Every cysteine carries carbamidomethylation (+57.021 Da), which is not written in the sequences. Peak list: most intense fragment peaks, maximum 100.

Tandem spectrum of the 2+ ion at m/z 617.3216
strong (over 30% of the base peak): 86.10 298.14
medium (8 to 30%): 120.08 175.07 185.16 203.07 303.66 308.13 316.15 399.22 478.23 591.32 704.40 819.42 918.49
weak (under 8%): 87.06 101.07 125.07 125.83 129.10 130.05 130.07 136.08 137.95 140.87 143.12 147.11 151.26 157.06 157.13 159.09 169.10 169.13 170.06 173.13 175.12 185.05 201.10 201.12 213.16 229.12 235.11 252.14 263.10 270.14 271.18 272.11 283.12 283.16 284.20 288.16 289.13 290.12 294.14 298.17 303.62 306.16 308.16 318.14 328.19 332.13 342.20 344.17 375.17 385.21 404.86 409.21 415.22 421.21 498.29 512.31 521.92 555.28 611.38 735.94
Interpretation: LDSVDM[Oxidation]LLPSK
Conf.: 98%
Modifications: oxidation on M6
Elemental formula: C53H92N12O19S
Calculated mass: 1232.6322 Da
Mass error: -2.9 ppm
Explained intensity: 50%
Order taken from the database: L1-D2, M6-S10
Peak labels:
ion	m/z
imm. L/I	86.10
y1-H2O	129.10
y1	147.11
int DS-CO	175.07
int DS-H2O	185.05
a2	201.12
int DS	203.07
b2	229.12
a3	288.16
b3-H2O	298.14
int LPS	298.17
b3	316.15
b4	415.22
y6	704.40
y7	819.42
y8	918.49

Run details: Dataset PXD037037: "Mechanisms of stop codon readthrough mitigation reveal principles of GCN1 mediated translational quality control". Organisms in this study: Caenorhabditis elegans and Homo sapiens. Protease: trypsin. The fragmentation method was HCD, and the measurements were made on Q Exactive HF.